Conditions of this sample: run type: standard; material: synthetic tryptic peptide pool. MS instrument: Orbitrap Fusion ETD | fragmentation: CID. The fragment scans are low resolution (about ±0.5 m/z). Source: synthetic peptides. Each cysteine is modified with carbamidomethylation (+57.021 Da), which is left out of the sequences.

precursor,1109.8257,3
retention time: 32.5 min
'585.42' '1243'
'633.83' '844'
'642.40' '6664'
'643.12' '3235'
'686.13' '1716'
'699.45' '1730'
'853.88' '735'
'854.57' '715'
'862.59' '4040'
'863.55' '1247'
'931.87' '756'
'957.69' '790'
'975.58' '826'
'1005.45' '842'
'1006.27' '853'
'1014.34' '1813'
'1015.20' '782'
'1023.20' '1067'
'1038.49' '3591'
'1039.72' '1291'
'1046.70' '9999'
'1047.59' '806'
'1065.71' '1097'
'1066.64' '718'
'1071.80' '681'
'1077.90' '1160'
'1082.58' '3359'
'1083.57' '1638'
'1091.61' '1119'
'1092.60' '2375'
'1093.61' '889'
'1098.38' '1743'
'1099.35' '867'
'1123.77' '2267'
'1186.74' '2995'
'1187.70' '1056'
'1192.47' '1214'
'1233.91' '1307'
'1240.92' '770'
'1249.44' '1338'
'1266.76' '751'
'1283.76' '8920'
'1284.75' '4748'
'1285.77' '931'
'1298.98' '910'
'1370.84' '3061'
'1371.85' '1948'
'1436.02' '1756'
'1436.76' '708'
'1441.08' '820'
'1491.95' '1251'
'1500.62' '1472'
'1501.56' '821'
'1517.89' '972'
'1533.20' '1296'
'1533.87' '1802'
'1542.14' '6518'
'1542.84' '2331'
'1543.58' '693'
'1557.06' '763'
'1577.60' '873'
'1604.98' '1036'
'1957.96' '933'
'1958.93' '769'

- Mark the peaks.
  585.42 y5, 699.45 y6, 975.58 y8, 1186.74 y10, 1283.76 y11, 642.40 y11²⁺, 1370.84 y12, 686.13 y12²⁺, 1517.89 y13, 1604.98 y14, 1123.77 y20²⁺, 1192.47 y21²⁺, 1249.44 y22²⁺, 1298.98 y23²⁺, 1436.02 y25²⁺, 1500.62 y26²⁺, 1557.06 y27²⁺, 1038.49 y27³⁺, 1082.58 b9, 1957.96 b17, 1023.20 b18²⁺, 1071.80 b19²⁺, 1233.91 b22²⁺, 1441.08 b25²⁺, 1542.14 b27²⁺, 1577.60 b28²⁺, 1266.76 y11-NH3, 862.59 y7 or b15²⁺, 1083.57 b9 isotope, 1187.70 y10 isotope, 1284.75 y11 isotope, 1371.85 y12 isotope, 1958.93 b17 isotope

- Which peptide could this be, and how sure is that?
  NTLENCVNHPCQANASFSPPNIYNHSDAR, probability 99%

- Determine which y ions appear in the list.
  y5, y6, y8, y10, y11, y12, y13, y14, y20, y21, y22, y23, y25, y26 and y27.

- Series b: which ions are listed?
  b9, b17, b18, b19, b22, b25, b27 and b28.

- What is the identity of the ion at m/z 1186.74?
  Identity of m/z 1186.74: y10 - the last 10 residues (PNIYNHSDAR), charge 1+.